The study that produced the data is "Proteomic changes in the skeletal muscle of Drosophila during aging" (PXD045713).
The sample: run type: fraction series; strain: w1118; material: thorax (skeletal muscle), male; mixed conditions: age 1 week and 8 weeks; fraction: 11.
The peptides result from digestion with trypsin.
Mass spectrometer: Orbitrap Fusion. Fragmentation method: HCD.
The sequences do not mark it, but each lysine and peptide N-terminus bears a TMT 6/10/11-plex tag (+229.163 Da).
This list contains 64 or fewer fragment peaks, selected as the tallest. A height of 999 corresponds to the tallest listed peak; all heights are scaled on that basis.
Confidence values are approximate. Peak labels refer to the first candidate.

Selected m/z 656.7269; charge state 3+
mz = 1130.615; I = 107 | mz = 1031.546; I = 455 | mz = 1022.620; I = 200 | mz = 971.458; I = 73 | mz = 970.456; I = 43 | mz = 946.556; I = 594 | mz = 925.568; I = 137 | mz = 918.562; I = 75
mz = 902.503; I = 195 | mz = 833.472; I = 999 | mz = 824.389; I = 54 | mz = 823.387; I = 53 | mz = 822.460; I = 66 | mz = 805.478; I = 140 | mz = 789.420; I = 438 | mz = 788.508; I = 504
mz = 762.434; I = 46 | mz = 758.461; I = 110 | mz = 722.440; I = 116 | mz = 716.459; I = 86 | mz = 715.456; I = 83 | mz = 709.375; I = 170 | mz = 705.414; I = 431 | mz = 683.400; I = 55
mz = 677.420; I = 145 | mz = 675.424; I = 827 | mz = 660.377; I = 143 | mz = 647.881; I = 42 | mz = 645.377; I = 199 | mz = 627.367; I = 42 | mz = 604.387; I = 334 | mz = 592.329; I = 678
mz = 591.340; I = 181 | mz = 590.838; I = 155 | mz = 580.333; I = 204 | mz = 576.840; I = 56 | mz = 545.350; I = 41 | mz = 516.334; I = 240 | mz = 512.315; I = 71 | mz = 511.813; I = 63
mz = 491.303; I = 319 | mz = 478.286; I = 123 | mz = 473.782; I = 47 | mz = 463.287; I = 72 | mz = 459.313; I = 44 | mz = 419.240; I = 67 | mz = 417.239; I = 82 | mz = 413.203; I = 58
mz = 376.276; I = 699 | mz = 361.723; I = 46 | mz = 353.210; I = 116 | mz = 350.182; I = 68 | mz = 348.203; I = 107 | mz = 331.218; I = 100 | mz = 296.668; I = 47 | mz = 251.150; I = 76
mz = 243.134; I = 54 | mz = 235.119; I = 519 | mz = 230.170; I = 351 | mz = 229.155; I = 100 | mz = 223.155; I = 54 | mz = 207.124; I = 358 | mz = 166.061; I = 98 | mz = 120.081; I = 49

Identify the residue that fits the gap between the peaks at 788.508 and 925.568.
The gap equals 137.060 and corresponds to histidine (H), which has a residue mass of 137.059.

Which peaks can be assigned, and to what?
imm. F (120.08); int PH-CO (207.12); int HL-CO (223.16); whole tag (230.17); int PH (235.12); int HL (251.15); b1 (331.22); int LPH (348.20); y1 (376.28); int PHLA (419.24); y6++ (463.29); b2 (478.29); y2 (491.30); y7++ (511.81); y7++ iso1 (512.32); b8++ (590.84); b8++ iso1 (591.34); b3 (592.33); y3 (604.39); y4 (675.42); a4 (677.42); b4 (705.41); y5 (788.51); a5 (805.48); b5 (833.47); a6 (918.56); y6 (925.57); b6 (946.56); y7 (1022.62)

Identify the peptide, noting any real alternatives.
1. TFNLQLPHLAIDK (confidence 99%)

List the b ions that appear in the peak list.
b1, b2, b3, b4, b5, b6 and b8.